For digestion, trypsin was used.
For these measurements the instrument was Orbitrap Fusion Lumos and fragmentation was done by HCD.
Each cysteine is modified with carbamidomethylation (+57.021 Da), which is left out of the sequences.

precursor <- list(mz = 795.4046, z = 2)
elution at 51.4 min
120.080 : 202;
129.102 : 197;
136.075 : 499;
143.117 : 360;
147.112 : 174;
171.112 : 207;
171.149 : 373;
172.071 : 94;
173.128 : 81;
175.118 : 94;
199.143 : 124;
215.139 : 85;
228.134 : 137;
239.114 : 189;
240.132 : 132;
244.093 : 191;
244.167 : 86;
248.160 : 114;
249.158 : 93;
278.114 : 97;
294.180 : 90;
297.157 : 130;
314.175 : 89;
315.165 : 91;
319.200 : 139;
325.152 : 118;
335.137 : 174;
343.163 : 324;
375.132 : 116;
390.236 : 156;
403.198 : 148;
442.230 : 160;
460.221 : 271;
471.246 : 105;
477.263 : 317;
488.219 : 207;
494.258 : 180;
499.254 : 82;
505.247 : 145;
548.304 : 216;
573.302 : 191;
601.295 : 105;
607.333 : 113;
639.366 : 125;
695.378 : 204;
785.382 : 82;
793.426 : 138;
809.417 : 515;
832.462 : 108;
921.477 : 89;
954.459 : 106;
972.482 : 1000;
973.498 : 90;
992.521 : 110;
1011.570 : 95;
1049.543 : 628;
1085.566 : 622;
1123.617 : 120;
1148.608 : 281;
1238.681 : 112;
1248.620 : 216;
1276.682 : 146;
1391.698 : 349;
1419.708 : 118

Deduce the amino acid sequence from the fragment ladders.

The neutral mass of the precursor (m/z 795.4046, 2+) is 1588.795 Da.

The y ions, taken from the C-terminus, build up from water plus a proton (19.018):
y1 147.112: +128.094 = K
y2 248.160: +101.048 = T
y3 319.200: +71.040 = A
y4 390.236: +71.036 = A
y5 477.263: +87.027 = S
y6 548.304: +71.041 = A
y7 695.378: +147.074 = F
y8 809.417: +114.039 = N
y9 972.482: +163.065 = Y
y10 1085.566: +113.084 = L/I
y11 1248.620: +163.054 = Y
From: last y ion; to: whole peptide (MH+); difference: 341.18 = unidentified residues

Stepping through the b ions from the N-terminus, beginning from a proton (1.007):
b2 171.112: +170.105 = maybe A + V, or G + L/I; order not shown
b3 228.134: +57.022 = G
b5 505.247: +277.113 = maybe N + Y; order not shown

b 228.134 plus y 1248.620 differs from the neutral mass plus two protons by 114.06 = N

From these steps alone: [gap 170.105]GNYLYNFASAATK. Read L as L or I.

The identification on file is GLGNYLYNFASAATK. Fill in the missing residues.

Gap 170.105 -> GL (170.106)
Its calculated mass is 1588.789 Da, and the precursor gives 1588.795.

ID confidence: very strong, 99%
Identified fragments:
mz,ion
147.112,y1
248.160,y2
319.200,y3
390.236,y4
477.263,y5
548.304,y6
695.378,y7
809.417,y8
972.482,y9
1085.566,y10
1248.620,y11
1419.708,y13
171.112,b2
228.134,b3
505.247,b5
129.102,y1-H2O
954.459,y9-H2O
325.152,b4-NH3
488.219,b5-NH3
601.295,b6-NH3
143.117,a2
172.071,internal GN
278.114,internal NY
335.137,internal GNY
120.080,immonium F
136.075,immonium Y